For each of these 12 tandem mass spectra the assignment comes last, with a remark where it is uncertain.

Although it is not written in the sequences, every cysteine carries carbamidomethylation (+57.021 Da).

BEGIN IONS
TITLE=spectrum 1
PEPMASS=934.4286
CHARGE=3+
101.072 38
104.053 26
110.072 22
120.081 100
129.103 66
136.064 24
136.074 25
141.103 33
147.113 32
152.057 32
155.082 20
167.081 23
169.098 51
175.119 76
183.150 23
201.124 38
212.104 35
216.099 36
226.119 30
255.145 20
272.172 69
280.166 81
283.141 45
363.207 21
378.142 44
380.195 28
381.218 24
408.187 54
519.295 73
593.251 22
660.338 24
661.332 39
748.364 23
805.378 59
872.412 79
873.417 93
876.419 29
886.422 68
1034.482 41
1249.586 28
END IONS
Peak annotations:
175.12 → y1
272.17 → y2
661.33 → y6
748.36 → y7
805.38 → y8
876.42 → y9
1034.48 → y11
1249.59 → y13
378.14 → b3
255.15 → y2-NH3
167.08 → b2-H3PO4
280.17 → b3-H3PO4
381.22 → b4-H3PO4
216.10 → internal AGS
283.14 → internal NPA
101.07 → immonium Q
120.08 → immonium F
Best hit: S(+79.97)PITLDLTSDFNPANTTGAGSSSSQPR
Estimated probability: 85%
Lower-ranked matches: another sequence or form - 15%
Modified residues: phosphorylation on S1
Molecular formula: C113H182N33O48P

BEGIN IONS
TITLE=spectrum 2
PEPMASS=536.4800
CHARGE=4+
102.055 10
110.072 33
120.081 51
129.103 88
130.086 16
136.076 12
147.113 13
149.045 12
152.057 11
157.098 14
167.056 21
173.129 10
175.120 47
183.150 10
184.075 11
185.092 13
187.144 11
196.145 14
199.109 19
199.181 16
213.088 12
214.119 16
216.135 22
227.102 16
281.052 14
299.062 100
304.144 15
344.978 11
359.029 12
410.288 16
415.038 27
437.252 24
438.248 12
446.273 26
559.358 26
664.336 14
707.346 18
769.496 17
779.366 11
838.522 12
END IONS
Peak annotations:
175.12 → y1
664.34 → y5
779.37 → y6
304.14 → b2
102.06 → immonium E
120.08 → immonium F
Best hit: RM(+15.99)TM(+15.99)SS(+79.97)PEGFKDENVFR
Estimated probability: 70%
Lower-ranked matches: RM(+15.99)TM(+15.99)S(+79.97)SPEGFKDENVFR - 15%; RM(+15.99)T(+79.97)M(+15.99)SSPEGFKDENVFR - 5%

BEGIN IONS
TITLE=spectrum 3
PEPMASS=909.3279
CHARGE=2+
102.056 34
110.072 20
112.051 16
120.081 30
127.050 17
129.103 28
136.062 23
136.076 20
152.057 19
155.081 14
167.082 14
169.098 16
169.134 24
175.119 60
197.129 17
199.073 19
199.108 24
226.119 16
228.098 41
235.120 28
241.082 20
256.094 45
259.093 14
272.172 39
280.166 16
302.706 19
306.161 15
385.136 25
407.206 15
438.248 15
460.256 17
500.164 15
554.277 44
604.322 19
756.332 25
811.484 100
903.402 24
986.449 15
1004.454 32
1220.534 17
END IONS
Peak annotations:
175.12 → y1
306.16 → y2
407.21 → y3
554.28 → y4
756.33 → y6
903.40 → y7
1004.45 → y8
1220.53 → y10
986.45 → y8-H2O
127.05 → b2-H3PO4
256.09 → b3-H3PO4
385.14 → b4-H3PO4
500.16 → b5-H3PO4
102.06 → immonium E
120.08 → immonium F
Best hit: GS(+79.97)EEDSETFSDFTMR
Estimated probability: 98%
Modified residues: phosphorylation on S2
Molecular formula: C71H105N18O34PS

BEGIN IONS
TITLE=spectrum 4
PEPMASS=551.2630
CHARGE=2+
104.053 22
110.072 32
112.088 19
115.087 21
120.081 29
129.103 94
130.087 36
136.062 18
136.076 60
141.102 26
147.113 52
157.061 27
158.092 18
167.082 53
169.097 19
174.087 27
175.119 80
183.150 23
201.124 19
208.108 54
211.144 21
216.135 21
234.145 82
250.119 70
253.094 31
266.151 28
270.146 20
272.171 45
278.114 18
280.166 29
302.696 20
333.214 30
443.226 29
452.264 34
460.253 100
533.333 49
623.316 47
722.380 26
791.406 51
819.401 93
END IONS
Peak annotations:
147.11 → y1
234.15 → y2
333.21 → y3
533.33 → y5
129.10 → y1-H2O
130.09 → y1-NH3
216.14 → y2-H2O
Best hit: NS(+79.97)SSLSLVSK
Estimated probability: 60%
Lower-ranked matches: NSSS(+79.97)LSLVSK - 15%; NSS(+79.97)SLSLVSK - 15%

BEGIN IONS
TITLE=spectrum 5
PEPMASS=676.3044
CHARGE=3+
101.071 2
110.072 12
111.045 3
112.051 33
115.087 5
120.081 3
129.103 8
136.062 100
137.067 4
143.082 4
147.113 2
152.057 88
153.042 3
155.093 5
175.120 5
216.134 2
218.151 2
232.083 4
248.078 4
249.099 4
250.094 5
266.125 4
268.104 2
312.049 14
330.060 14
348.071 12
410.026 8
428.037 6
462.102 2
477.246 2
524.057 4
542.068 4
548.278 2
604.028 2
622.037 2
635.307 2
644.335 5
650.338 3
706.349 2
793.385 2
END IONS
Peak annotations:
175.12 → y1
477.25 → y4
548.28 → y5
635.31 → y6
706.35 → y7
793.39 → y8
143.08 → b2
266.13 → y5-NH3^2
115.09 → a2
Best hit: AAGT(+79.97)TSKRTS(+79.97)LSASASTNR
Estimated probability: 15%
Lower-ranked matches: AAGTT(+79.97)SKRTS(+79.97)LSASASTNR - 15%; AAGTTS(+79.97)KRTS(+79.97)LSASASTNR - 10%; AAGTT(+79.97)S(+79.97)KRTSLSASASTNR - 5%; another sequence or form - 55%

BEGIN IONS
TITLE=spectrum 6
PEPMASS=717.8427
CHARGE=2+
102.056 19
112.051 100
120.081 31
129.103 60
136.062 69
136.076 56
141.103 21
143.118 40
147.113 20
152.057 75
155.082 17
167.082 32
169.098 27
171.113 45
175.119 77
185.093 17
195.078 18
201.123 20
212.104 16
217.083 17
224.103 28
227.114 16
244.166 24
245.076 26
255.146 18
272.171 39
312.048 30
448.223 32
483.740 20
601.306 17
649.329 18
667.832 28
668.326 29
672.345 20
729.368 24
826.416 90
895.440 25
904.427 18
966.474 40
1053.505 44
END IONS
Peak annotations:
175.12 → y1
272.17 → y2
601.31 → y5
672.35 → y6
729.37 → y7
826.42 → y8
171.11 → b2
255.15 → y2-NH3
895.44 → y9-H3PO4
448.22 → y9-H3PO4^2
966.47 → y10-H3PO4
483.74 → y10-H3PO4^2
1053.51 → y11-H3PO4
143.12 → a2
Best hit: GLLSAS(+79.97)PGANSQPR
Estimated probability: 99%
Modified residues: phosphorylation on S6
Molecular formula: C56H96N19O23P

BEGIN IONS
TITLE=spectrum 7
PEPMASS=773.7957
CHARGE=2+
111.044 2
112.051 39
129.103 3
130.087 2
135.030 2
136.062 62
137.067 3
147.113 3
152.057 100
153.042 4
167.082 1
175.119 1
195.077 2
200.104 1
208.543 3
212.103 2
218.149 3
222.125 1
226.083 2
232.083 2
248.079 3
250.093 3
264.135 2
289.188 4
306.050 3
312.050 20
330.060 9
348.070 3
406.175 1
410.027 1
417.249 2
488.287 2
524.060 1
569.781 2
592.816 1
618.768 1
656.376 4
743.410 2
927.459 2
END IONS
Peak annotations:
147.11 → y1
218.15 → y2
289.19 → y3
417.25 → y4
488.29 → y5
656.38 → y7
743.41 → y8
618.77 → y12^2
129.10 → y1-H2O
130.09 → y1-NH3
927.46 → y10-H3PO4
569.78 → y12-H3PO4^2
Best hit: (+42.01)-ST(+79.97)PNS(+79.97)DSPAAQAAK
Estimated probability: 50%
Lower-ranked matches: (+42.01)-S(+79.97)TPNS(+79.97)DSPAAQAAK - 25%; (+42.01)-ST(+79.97)PNSDS(+79.97)PAAQAAK - 10%; another sequence or form - 15%

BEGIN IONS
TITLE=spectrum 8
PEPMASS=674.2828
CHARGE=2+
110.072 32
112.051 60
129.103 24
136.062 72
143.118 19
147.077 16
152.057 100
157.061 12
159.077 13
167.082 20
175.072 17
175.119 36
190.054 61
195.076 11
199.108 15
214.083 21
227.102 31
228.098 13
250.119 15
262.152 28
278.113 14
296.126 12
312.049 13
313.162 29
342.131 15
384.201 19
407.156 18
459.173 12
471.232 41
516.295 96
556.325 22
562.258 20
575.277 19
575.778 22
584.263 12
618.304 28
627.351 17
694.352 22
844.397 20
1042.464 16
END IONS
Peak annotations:
175.12 → y1
516.30 → y4
175.07 → b2
157.06 → b2-H2O
214.08 → b3-H2O
147.08 → a2
Best hit: SSGTS(+79.97)GSSTPPFR
Estimated probability: 50%
Lower-ranked matches: SSGTSGS(+79.97)STPPFR - 10%; SSGT(+79.97)SGSSTPPFR - 10%; SSGTSGSST(+79.97)PPFR - 5%; another sequence or form - 25%

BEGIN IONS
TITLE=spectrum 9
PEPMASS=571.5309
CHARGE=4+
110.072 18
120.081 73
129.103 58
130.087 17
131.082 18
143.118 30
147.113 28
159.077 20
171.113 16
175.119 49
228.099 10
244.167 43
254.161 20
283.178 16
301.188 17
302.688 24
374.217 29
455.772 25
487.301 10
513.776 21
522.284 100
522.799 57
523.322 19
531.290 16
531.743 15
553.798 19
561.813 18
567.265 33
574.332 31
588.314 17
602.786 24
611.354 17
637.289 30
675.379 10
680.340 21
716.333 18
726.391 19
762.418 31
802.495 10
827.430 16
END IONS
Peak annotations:
175.12 → y1
374.22 → y3
487.30 → y4
574.33 → y5
675.38 → y6
762.42 → y7
531.74 → b10^2
567.27 → b11^2
602.79 → b12^2
553.80 → b12-H3PO4^2
637.29 → b13-H2O^2
716.33 → b15-H2O^2
Best hit: RRS(+79.97)NVPAGSGAASASASTSLAQR picked at isotope +1
Estimated probability: 90%
Modified residues: phosphorylation on S3
Molecular formula: C87H153N34O36P

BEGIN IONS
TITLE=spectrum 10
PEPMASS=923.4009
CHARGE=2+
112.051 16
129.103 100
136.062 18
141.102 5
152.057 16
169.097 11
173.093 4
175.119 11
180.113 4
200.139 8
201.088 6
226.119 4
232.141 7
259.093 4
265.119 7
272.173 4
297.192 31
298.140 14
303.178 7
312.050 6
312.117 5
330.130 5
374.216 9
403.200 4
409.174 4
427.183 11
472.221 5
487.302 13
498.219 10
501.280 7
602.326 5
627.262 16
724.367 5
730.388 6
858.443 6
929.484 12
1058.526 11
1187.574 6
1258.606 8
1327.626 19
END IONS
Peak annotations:
175.12 → y1
232.14 → y2
303.18 → y3
374.22 → y4
487.30 → y5
602.33 → y6
730.39 → y7
858.44 → y8
929.48 → y9
1058.53 → y10
1187.57 → y11
1258.61 → y12
1327.63 → y13-H3PO4
403.20 → b3-H2O
265.12 → a2
330.13 → internal AEE
Best hit: EYKS(+79.97)AEEAQQDLAAGR
Estimated probability: 98%
Modified residues: phosphorylation on S4
Molecular formula: C73H117N22O32P

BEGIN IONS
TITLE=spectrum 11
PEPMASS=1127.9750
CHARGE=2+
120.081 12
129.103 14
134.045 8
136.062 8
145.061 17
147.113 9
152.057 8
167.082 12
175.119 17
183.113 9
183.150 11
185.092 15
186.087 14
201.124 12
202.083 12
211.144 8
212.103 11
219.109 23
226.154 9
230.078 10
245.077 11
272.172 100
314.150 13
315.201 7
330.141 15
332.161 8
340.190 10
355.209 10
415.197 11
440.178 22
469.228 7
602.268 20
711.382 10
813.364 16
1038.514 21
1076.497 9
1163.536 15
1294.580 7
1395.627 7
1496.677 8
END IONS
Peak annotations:
175.12 → y1
272.17 → y2
145.06 → b2
202.08 → b3
330.14 → b4
355.21 → y3-H3PO4
711.38 → y6-H3PO4
1076.50 → y9-H3PO4
1163.54 → y10-H3PO4
1294.58 → y11-H3PO4
1395.63 → y12-H3PO4
1496.68 → y13-H3PO4
167.08 → internal PS-H2O
185.09 → internal PS
186.09 → internal GQ
245.08 → internal DE
314.15 → internal PSF-H2O
332.16 → internal PSF
120.08 → immonium F
Best hit: SGGQPSFTTMSSYDEVQT(+79.97)PR
Estimated probability: 99%
Modified residues: phosphorylation on T18
Molecular formula: C91H140N25O38PS

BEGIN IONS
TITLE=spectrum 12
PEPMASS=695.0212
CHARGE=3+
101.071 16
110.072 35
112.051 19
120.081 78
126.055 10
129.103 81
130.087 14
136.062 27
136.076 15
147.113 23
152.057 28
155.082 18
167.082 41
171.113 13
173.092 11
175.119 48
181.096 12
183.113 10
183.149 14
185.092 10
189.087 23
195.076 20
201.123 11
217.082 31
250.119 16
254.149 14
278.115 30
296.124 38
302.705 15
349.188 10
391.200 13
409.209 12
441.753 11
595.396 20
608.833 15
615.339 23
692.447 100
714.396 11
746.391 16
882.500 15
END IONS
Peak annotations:
175.12 → y1
595.40 → y5
692.45 → y6
746.39 → y13^2
714.40 → y13-CH4SO^2
183.11 → b2-H3PO4
101.07 → immonium Q
110.07 → immonium H
Best hit: IS(+79.97)PTLAQQTM(+15.99)SHPPPLLR
Estimated probability: 40%
Lower-ranked matches: ISPT(+79.97)LAQQTM(+15.99)SHPPPLLR - 30%; ISPTLAQQTM(+15.99)S(+79.97)HPPPLLR - 15%; another sequence or form - 15%

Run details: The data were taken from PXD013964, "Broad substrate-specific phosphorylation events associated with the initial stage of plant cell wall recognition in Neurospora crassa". This sample is of Neurospora crassa origin. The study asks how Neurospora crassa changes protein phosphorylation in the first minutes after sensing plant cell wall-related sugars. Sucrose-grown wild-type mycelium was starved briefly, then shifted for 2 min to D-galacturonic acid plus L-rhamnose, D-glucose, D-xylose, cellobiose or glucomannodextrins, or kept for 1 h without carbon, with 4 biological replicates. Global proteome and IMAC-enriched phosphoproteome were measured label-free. Digestion enzyme: trypsin. Run on Q Exactive.